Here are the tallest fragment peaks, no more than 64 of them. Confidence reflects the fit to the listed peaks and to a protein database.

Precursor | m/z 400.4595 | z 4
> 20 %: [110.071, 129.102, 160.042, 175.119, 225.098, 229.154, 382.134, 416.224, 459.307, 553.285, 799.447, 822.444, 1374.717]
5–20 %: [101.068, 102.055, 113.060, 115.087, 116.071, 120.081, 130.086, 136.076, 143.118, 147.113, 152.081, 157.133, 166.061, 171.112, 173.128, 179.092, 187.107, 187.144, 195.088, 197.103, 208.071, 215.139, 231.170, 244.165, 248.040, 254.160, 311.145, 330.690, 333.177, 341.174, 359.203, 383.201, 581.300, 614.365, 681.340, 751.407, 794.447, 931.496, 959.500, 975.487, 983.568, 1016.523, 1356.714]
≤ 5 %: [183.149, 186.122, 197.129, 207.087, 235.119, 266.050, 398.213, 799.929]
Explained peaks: 175.119 -> y1 | 359.203 -> y3 | 416.224 -> y4 | 553.285 -> y5 | 681.340 -> y7 | 341.174 -> y7²⁺ | 1374.717 -> y13 | 225.098 -> b2 | 975.487 -> b9 | 398.213 -> y4-H2O | 1356.714 -> y13-H2O | 207.087 -> b2-H2O | 197.103 -> a2 | 383.201 -> int. PRE | 581.300 -> int. PREPT | 102.055 -> imm E | 110.071 -> imm H
Top candidate: SHPREPTLGAHGPSR - almost certain
Modifications: none
Molecular formula: C67H107N25O21
Calculated mass: 1597.8073 Da
Precursor mass error: +1.0 ppm
Bond coverage: 7 of 14
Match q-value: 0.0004

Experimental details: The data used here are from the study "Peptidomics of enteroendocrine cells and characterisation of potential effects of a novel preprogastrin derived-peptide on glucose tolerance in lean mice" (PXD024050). The biological material was derived from Mus musculus. FACS-sorted cells or tissue homogenised in 6 M guanidine HCl, 80% acetonitrile precipitation, HLB µElution SPE, reduction and alkylation; nano-flow LC-MS/MS on Q Exactive Plus, data-dependent acquisition, PEAKS identification. Take into account that no protease digestion was applied to these peptides.